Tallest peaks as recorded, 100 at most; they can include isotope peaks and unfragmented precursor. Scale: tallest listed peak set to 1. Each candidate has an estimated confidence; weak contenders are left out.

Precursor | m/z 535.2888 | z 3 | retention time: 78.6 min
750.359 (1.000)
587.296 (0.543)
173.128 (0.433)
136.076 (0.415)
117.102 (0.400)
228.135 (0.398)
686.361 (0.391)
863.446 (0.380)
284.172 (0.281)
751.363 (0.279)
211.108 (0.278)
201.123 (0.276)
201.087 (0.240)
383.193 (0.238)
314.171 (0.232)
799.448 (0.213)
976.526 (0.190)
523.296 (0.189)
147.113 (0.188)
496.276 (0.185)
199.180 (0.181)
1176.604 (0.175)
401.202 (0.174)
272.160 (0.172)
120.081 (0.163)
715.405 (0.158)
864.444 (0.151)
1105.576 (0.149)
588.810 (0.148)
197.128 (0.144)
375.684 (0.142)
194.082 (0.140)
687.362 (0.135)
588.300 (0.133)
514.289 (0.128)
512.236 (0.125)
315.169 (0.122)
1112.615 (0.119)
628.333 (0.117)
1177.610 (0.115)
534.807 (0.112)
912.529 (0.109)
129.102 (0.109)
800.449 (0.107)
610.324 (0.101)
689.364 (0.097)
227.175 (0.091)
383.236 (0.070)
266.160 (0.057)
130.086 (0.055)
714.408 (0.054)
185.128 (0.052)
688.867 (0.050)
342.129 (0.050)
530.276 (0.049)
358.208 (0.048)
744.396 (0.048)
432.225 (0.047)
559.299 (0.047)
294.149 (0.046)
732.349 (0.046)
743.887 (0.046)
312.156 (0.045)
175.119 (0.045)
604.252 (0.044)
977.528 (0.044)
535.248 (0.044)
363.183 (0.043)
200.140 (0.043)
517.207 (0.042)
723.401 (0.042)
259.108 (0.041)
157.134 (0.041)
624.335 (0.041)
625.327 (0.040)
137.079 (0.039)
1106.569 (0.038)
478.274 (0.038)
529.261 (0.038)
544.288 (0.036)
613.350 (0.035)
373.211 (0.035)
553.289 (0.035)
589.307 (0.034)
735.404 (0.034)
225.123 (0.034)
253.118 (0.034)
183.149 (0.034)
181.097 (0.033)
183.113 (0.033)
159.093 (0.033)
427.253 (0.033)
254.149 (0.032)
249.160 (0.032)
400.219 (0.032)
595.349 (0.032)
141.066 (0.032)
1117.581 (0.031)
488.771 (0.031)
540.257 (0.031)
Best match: VQSIAELLYGM[Oxidation]VHK
Confidence in the match: confident
Mods: oxidation on M11 | Formula: C72H118N18O21S | Monoisotopic mass: 1602.8440 Da | Mass error: +0.4 ppm | Bond coverage: 12 of 13 | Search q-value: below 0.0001 | Protein's organism: Paracoccus denitrificans
Annotated peaks: y1-18 at 129.102; y1-17 at 130.086; Y immonium at 136.076; Y immonium iso1 at 137.079; y1 at 147.113; int. IA-28 at 157.134; int. SI-28 at 173.128; int. SI-18 at 183.113; int. IA at 185.128; int. LL-28 at 199.180; a2 at 200.140; int. AE at 201.087; int. SI at 201.123; b2-17 at 211.108; int. LL at 227.175; b2 at 228.135; int. SIA-18 at 254.149; y2-18 at 266.160; int. SIA at 272.160; y2 at 284.172; y5^2 at 294.149; int. IAE at 314.171; b3 at 315.169; y6^2 at 375.684; y3 at 383.236; int. QSIA at 400.219; int. SIAE at 401.202; int. IAEL at 427.253; y7^2 at 432.225; y8^2 at 488.771; y5-64 at 523.296; y4 at 530.276; y9-18^2 at 544.288; y9^2 at 553.289; y5 at 587.296; y5 iso1 at 588.300; y10^2 at 588.810; y10^2 iso1 at 589.307; b6-18 at 610.324; b6 at 628.333; y6-64 at 686.361; y6-64 iso1 at 687.362; y12^2 at 688.867; b7-18 at 723.401; y13-18^2 at 743.887; y13-17^2 at 744.396; y6 at 750.359; y6 iso1 at 751.363; y7-64 at 799.448; y7-64 iso1 at 800.449; y7 at 863.446; y7 iso1 at 864.444; y8-64 at 912.529; y8 at 976.526; y8 iso1 at 977.528; y9 at 1105.576; y9 iso1 at 1106.569; y10-64 at 1112.615; y10 at 1176.604; y10 iso1 at 1177.610

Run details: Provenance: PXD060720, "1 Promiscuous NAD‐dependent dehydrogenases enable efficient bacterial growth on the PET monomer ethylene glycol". Species sampled: Paracoccus denitrificans SD1. Recorded for this sample: material: cells. Protease used: trypsin. Tandem mass spectra were obtained on Orbitrap Exploris 480 by means of HCD fragmentation.